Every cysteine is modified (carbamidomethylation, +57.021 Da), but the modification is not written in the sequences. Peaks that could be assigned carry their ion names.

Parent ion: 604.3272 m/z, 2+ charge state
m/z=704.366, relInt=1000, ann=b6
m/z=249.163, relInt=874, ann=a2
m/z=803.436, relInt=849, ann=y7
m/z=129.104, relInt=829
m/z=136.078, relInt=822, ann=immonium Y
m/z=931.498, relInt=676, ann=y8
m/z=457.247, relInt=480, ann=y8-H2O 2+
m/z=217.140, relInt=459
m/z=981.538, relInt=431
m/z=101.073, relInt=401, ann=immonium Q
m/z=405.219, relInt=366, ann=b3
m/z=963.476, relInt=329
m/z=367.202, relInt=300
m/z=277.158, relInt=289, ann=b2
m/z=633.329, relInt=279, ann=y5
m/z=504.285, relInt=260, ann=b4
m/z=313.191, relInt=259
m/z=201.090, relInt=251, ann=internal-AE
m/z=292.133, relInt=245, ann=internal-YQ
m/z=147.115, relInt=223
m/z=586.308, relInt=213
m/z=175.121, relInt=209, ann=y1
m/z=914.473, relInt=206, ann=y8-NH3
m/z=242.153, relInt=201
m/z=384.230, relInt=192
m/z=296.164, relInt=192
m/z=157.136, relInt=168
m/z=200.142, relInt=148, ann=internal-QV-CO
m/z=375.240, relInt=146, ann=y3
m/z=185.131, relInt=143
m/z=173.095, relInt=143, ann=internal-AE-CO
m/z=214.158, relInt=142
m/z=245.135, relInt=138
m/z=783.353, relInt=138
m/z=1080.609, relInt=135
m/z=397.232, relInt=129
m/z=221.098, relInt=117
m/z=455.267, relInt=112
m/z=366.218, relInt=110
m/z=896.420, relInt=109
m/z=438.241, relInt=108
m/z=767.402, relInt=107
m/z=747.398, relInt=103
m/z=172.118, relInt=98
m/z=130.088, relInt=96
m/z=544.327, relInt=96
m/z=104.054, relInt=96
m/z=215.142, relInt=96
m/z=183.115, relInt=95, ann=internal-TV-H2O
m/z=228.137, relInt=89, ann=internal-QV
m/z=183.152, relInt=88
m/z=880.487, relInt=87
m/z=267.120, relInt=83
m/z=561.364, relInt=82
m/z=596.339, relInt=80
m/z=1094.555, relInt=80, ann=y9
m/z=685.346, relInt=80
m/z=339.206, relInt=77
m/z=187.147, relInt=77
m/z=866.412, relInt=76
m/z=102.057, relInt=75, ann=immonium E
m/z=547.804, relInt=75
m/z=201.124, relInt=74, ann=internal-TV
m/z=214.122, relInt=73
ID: LYQVAEETVR (confidence 99%)
Calculated monoisotopic mass: 1206.6245 Da; Mass error: +12.7 ppm; Intensity explained: 54%; Source protein: HDIG domain-containing protein (RAK27_04860, A0AAW9JTQ0); Location: 45-54; Organism: Carnobacterium maltaromaticum; Precursor neutral mass: 1206.640 Da
Apparently also in the isolation window: KVTIETNYLK [z=2] - 147.115 -> y1, 767.402 -> y6, 880.487 -> y7, 981.538 -> y8, 1080.609 -> y9

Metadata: The sample: material: bacterial cells; medium: meat simulation medium; time: exponential growth phase. The digest was prepared with trypsin. Instrument used: Q Exactive HF-X. Fragmentation used: HCD.